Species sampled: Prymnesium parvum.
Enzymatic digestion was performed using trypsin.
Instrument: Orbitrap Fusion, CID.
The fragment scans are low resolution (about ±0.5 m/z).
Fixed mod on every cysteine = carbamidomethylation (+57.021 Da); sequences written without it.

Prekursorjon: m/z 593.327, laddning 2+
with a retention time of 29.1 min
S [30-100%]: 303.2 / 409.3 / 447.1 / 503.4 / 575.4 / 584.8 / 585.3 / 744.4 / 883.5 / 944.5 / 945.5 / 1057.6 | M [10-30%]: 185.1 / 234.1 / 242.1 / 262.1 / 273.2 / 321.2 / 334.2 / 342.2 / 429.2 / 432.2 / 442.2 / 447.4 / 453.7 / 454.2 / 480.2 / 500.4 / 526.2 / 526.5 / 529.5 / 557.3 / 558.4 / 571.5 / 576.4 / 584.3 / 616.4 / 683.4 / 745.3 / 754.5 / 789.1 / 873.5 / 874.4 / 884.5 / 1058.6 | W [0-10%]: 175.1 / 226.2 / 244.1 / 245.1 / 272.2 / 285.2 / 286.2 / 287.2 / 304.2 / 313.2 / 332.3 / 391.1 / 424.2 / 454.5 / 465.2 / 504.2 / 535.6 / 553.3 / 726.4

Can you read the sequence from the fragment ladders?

Given a precursor m/z of 593.327 and a charge of 2+, the neutral mass equals 1184.639 Da.

The y series goes from the C-terminus, and its starting value is water plus a proton (19.018):
y1 175.1: +156.1 = R
y2 303.2: +128.1 = K/Q
y3 432.2: +129.0 = E
y4 503.4: +71.2 = A
y5 616.4: +113.0 = L/I
y6 744.4: +128.0 = K/Q
y7 873.5: +129.1 = E
y8 944.5: +71.0 = A
y9 1057.6: +113.1 = L/I
Going from the last y ion to the whole peptide (MH+): 128.0 = K/Q

The b ladder begins at 1.007 (a proton) and is read from the N-terminus:
b2 242.1: +241.1 = a gap that could be K/Q + L/I
b3 313.2: +71.1 = A
b4 442.2: +129.0 = E
b6 683.4: +241.2 = a gap that could be K/Q + L/I
b7 754.5: +71.1 = A
b8 883.5: +129.0 = E
What remains between the final b ion and the whole peptide (MH+, less water)? 284.1 = a gap that could be F + H, or H + M(+15.99), or K/Q + R

We match the spectrum to KLAEQLAEQR, calculated mass 1184.651 Da. These steps cannot tell L from I or K from Q.

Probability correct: 0.99
Peak labels: y8 (944.5) | y2 (303.2) | precursor-18^2+ (584.8) | y9 (1057.6) | y8 M+1 (945.5) | b8 (883.5) | precursor-17^2+ (585.3) | y6 (744.4) | y4 (503.4) | y5 (616.4) | y7 (873.5) | b8 M+1 (884.5) | y3 (432.2) | b6 (683.4) | b4 (442.2) | y9 M+1 (1058.6) | y6 M+1 (745.3) | y7 M+1 (874.4) | b7 (754.5) | y9^2+ (529.5) | b2 (242.1) | y2-17 (286.2) | y4 M+1 (504.2) | b4-18 (424.2) | y6-18 (726.4) | y1 (175.1) | b3 (313.2) | b5-17 (553.3)